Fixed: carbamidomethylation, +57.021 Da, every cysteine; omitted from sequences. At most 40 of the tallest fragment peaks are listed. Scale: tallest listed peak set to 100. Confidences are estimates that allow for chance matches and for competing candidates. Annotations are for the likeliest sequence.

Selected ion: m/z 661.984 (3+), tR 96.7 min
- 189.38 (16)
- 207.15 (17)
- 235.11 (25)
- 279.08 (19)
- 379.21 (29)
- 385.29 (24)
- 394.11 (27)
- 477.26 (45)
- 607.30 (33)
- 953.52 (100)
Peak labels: 953.52 [y_8], 477.26 [y_8(2+)], 279.08 [b_2], 394.11 [b_3], 379.21 [int LQH], 607.30 [int PMLQH]
Peptide: M[Oxidation]MDFETFLPMLQHISK (confidence 0.40); alternatively MM[Oxidation]DFETFLPMLQHISK (confidence 0.20)

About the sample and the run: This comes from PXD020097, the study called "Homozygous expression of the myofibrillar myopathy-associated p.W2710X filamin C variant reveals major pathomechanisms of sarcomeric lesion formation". Sample source (organism): Mus musculus. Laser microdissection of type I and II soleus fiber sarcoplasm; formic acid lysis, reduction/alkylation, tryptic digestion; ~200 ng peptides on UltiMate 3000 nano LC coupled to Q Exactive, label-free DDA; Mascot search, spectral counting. Sample conditions: material: soleus muscle fiber sarcoplasm, laser-microdissected; extract: tryptic digest. Proteins were digested with trypsin. Acquisition was done on Q Exactive.